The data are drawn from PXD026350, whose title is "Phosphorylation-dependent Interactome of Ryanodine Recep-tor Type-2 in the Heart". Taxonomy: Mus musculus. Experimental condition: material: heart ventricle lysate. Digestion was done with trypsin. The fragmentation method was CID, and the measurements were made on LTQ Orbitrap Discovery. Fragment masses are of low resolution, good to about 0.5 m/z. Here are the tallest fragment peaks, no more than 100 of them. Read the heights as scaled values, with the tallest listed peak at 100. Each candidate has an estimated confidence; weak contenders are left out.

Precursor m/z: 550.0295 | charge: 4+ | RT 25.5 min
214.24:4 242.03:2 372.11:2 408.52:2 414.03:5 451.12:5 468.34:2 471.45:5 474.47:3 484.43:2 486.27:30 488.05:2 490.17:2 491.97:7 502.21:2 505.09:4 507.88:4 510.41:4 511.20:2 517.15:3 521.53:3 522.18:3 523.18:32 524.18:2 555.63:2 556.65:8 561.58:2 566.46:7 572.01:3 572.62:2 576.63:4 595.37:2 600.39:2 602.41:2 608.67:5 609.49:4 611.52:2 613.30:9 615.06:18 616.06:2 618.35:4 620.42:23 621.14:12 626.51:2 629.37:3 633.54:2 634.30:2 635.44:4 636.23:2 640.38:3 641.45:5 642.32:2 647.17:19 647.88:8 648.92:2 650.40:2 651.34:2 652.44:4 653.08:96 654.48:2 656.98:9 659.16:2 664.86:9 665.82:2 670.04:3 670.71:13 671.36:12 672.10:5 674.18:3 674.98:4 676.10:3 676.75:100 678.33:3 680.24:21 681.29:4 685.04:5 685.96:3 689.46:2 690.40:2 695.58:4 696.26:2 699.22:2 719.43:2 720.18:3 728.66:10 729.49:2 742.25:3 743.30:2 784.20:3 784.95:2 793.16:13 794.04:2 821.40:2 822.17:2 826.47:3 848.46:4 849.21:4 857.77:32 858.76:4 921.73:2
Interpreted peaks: [(676.75, "y17(3+)"), (653.08, "y16(3+)"), (523.18, "y13-H2O(3+)"), (857.77, "y14(2+)"), (486.27, "y12(3+)"), (620.42, "y10(2+)"), (615.06, "y15(3+)"), (793.16, "y13(2+)"), (728.66, "y12(2+)"), (613.30, "b5"), (826.47, "y7"), (600.39, "y5")]
Candidate: [Carbamidomethyl]-LANKEESEKERPEEQAPR, likely
Observed mass: 2196.089 Da